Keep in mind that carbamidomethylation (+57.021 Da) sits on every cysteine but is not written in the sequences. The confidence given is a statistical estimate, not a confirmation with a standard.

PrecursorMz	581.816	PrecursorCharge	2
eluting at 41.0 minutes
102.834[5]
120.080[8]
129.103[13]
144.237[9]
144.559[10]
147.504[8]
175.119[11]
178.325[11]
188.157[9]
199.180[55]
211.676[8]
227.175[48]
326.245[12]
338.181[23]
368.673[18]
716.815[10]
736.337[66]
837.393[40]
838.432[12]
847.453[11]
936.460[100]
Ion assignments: 175.119 = y1 +R, 338.181 = y2 +Y, 736.337 = y5 +PWD, 368.673 = y5²⁺, 837.393 = y6 +T, 936.460 = y7 +V, 227.175 = b2 +IL, 326.245 = b3 +V, 199.180 = a2
Ranked matches:
#1 ILVTPWDYR | 0.99
Backbone bonds with an ion: 5 of 8
Organism: Homo sapiens

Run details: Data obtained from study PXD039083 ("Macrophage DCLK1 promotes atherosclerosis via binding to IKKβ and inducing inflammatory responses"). Sample origin: Homo sapiens. Sample conditions: strain: HEK293T; material: cell lysate immunoprecipitate; genotype: Flag-DCLK1 overexpression; extract: co-immunoprecipitation. Digestion: trypsin. The instrument in this experiment was Q Exactive Plus; ions were fragmented by HCD.